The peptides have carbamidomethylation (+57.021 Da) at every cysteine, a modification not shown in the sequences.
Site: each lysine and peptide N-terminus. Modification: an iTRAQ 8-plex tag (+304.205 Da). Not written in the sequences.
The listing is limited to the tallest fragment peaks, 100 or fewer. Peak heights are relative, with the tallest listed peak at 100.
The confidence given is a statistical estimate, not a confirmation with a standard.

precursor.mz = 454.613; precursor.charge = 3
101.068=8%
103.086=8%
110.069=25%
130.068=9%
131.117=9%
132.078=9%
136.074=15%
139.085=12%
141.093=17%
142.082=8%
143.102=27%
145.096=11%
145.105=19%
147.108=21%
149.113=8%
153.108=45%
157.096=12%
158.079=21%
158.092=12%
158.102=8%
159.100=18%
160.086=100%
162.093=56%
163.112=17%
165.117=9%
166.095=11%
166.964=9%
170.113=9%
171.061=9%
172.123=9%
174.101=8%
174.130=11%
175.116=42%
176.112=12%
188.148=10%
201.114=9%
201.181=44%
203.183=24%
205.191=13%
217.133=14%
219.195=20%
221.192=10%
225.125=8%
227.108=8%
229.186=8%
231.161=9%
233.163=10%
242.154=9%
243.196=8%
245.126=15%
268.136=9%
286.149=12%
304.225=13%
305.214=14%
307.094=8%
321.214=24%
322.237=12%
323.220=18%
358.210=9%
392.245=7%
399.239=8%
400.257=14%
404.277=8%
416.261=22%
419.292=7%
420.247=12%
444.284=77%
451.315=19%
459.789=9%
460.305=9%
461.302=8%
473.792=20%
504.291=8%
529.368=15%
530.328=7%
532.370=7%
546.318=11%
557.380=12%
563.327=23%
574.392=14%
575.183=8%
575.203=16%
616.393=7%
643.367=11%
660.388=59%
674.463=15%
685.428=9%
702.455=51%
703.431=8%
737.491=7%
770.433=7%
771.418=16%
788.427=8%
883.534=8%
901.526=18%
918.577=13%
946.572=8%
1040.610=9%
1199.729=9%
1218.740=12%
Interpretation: RLQPFLQR (confidence 99%)
Modified residues: only the fixed ones
Calculated monoisotopic mass: 1360.8246 Da
Matched intensity: 27%
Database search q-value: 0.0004
Organism: Mus musculus
Stretches of unproven order: none
Interpreted peaks:
m/z 175.116: y1
m/z 416.261: y3
m/z 563.327: y4
m/z 660.388: y5
m/z 788.427: y6
m/z 901.526: y7
m/z 231.161: b1 2+
m/z 574.392: b2
m/z 702.455: b3
m/z 400.257: b4 2+
m/z 946.572: b5
m/z 473.792: b5 2+
m/z 530.328: b6 2+
m/z 158.092: y1-NH3
m/z 286.149: y2-NH3
m/z 399.239: y3-NH3
m/z 643.367: y5-NH3
m/z 771.418: y6-NH3
m/z 557.380: b2-NH3
m/z 685.428: b3-NH3
m/z 674.463: a3
m/z 918.577: a5
m/z 358.210: internal PFL
m/z 305.214: intact tag

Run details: The sample analysed here came from Mus musculus. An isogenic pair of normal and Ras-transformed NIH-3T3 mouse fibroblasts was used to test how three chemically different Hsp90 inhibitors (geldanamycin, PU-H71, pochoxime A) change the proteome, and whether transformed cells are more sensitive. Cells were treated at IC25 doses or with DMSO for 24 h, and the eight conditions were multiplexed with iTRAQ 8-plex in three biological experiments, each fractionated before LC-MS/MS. Conditions of this sample: material: cultured fibroblast cells; time: 24 h treatment; medium: DMEM with 10% fetal bovine serum; mixed in run: normal NIH-3T3 and Ras-transformed NIH-3T3 cells treated with vehicle (DMSO), geldanamycin, PU-H71 or pochoxime A. Peptides were generated by digestion with trypsin. The experiment used TripleTOF 5600 as its mass spectrometer.